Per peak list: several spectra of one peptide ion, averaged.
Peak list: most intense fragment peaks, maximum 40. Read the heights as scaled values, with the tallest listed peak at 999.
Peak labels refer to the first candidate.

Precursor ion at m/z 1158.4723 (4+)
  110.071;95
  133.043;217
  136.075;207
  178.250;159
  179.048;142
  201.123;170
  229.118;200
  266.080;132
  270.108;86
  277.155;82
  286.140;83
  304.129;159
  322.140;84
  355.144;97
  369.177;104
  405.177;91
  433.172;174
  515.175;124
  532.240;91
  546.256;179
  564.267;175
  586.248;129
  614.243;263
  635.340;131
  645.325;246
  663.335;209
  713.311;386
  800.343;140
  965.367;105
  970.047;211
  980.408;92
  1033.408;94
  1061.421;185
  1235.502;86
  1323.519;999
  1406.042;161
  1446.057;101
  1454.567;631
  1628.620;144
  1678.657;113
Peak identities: 110.071 (imm(H)) | 133.043 (imm(C(cam))) | 136.075 (imm(Y)) | 179.048 (y1) | 201.123 (a2) | 229.118 (b2) | 266.080 (y2) | 277.155 (internal YL) | 286.140 (b3) | 304.129 (internal GTY-H2O) | 322.140 (internal GTY) | 355.144 (internal PPC(+57.02)) | 369.177 (b4-H2O) | 515.175 (internal PPC(+57.02)C(+57.02)) | 532.240 (b5-H2O) | 614.243 (internal PPC(+57.02)C(+57.02)V) | 635.340 (a6) | 645.325 (b6-H2O) | 663.335 (b6) | 713.311 (internal PPC(+57.02)C(+57.02)VV) | 970.047 (y24+++) | 1323.519 (y33+++) | 1406.042 (y23++) | 1446.057 (y24-NH3++) | 1454.567 (y24++) | 1628.620 (y27++)
Match: VEGTYLPPC(+57.02)C(+57.02)VVSC(+57.02)TPPSC(+57.02)C(+57.02)QLHHAQASC(+57.02)C(+57.02)RPSYC(+57.02)GQSC(+57.02) (uncertain)

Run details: Origin (species): Homo sapiens. Precursor fragmentation: HCD.